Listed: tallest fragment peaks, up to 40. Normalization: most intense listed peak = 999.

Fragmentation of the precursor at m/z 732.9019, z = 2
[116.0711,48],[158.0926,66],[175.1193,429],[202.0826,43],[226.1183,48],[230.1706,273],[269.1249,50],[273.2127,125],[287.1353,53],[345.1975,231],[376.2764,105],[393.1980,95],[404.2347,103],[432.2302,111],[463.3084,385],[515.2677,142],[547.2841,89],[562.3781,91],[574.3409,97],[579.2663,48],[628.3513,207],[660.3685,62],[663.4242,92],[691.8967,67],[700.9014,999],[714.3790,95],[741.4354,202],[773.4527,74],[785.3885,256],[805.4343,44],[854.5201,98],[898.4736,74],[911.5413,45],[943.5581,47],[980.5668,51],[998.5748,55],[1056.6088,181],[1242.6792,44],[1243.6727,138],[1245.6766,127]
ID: [TMT6plex]-DSM[Oxidation]ILLGSVER
Confidence in the match: very strong
Other candidates: none
Formula: C59[13C]4H110N15[15N]O21S
Precursor mass error: +2.4 ppm
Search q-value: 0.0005
Taxon: Mus musculus
Identified fragments: 158.0926 -> y1-NH3+; 175.1193 -> y1+; 230.1706 -> intact tag; 287.1353 -> y2-NH3+; 345.1975 -> b1+; 404.2347 -> a2+; 432.2302 -> b2+; 515.2677 -> b3-CH4SO+; 547.2841 -> y5+; 579.2663 -> b3+; 628.3513 -> b4-CH4SO+; 660.3685 -> y6+; 700.9014 -> p-CH4SO++; 741.4354 -> b5-CH4SO+; 773.4527 -> y7+; 805.4343 -> b5+; 854.5201 -> b6-CH4SO+; 911.5413 -> b7-CH4SO+; 998.5748 -> b8-CH4SO+; 1056.6088 -> y10-CH4SO+

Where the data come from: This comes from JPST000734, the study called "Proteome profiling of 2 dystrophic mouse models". The sample comes from Mus musculus. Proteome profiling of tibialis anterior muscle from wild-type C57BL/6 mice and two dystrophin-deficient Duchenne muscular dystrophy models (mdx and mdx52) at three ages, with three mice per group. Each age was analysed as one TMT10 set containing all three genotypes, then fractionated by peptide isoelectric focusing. Protein cleavage by trypsin. Spectra from Q Exactive, fragmentation method HCD.